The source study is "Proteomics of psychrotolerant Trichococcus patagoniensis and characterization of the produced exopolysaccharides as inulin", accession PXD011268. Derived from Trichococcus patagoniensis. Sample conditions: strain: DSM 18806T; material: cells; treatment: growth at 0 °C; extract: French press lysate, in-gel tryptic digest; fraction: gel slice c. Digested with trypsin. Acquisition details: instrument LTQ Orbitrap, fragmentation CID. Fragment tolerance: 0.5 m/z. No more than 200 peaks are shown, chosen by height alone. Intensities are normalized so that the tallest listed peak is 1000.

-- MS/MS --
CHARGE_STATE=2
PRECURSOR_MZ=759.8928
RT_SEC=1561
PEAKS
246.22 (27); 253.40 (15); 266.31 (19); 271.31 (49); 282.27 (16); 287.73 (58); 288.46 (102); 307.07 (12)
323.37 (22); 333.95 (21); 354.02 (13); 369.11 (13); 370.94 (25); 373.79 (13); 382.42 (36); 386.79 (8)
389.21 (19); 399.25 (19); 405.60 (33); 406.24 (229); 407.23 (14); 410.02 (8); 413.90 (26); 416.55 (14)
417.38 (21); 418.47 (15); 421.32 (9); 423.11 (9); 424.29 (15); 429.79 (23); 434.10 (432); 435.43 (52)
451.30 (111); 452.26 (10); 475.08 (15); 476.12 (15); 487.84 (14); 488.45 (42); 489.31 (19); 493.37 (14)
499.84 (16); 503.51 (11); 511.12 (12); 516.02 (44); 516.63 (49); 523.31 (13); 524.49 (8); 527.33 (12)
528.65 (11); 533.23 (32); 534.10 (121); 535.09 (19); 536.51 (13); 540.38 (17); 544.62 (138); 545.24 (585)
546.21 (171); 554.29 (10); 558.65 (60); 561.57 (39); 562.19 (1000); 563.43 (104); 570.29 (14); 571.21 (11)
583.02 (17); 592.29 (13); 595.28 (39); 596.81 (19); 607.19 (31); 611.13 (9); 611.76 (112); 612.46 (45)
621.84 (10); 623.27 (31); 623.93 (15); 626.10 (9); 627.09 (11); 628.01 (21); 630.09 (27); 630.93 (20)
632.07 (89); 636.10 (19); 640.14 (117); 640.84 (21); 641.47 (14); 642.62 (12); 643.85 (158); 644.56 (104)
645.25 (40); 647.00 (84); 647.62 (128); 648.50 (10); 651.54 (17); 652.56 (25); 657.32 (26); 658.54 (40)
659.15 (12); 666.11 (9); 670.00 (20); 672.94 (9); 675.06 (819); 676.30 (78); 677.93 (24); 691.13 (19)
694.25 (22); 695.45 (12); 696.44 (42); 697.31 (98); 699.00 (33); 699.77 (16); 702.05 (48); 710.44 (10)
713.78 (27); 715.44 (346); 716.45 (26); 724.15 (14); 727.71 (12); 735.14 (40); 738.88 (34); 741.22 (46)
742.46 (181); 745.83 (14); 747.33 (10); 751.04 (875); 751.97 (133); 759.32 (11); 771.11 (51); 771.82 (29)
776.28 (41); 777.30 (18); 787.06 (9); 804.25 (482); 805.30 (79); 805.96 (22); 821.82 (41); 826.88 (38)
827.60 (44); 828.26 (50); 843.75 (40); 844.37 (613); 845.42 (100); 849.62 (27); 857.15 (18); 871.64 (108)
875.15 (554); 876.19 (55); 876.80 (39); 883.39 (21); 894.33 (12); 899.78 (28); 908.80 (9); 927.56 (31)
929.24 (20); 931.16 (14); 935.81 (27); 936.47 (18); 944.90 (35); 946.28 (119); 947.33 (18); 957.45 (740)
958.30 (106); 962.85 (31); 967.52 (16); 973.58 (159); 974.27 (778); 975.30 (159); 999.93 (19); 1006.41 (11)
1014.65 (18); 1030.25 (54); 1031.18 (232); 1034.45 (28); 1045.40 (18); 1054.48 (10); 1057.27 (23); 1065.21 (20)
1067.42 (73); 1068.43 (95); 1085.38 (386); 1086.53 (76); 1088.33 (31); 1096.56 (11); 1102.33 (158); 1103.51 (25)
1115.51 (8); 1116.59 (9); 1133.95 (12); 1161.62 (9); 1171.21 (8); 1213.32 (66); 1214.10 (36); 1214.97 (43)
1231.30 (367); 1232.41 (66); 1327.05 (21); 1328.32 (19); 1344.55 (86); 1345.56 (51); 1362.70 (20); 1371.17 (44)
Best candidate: (-17.03)-QQGHQIEAVGAELR (very strong)
Modified residues: cyclisation to pyroglutamate on the N-terminus; Formula: C64H103N21O22; Calculated monoisotopic mass: 1517.7587 Da; Error: +8.2 ppm; Intensity explained: 68%; Backbone bonds with an ion: 12 of 13; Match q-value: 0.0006; Order not shown by the fragments: Q1-Q2
What each peak is:
- 562.19: b5
- 751.04: parent-H2O²⁺
- 675.06: b6
- 974.27: b9
- 957.45: y9
- 844.37: y8
- 545.24: y5
- 875.15: b8
- 804.25: b7
- 434.10: b4
- 1085.38: y10
- 1231.30: b12
- 715.44: y7
- 1031.18: b10
- 406.24: a4
- 546.21: y5 isotope
- 975.30: b9 isotope
- 1102.33: b11
- 534.10: a5
- 946.28: a9
- 640.14: y12²⁺
- 611.76: y11²⁺
- 958.30: y9 isotope
- 845.42: y8 isotope
- 697.31: y7-H2O
- 1068.43: y10-NH3
- 1344.55: b13
- 647.00: a6
- 805.30: b7 isotope
- 1086.53: y10 isotope
- 1067.42: y10-H2O
- 1213.32: b12-H2O
- 1232.41: b12 isotope
- 876.19: b8 isotope
- 1345.56: b13 isotope
- 716.45: y7 isotope
- 1103.51: b11 isotope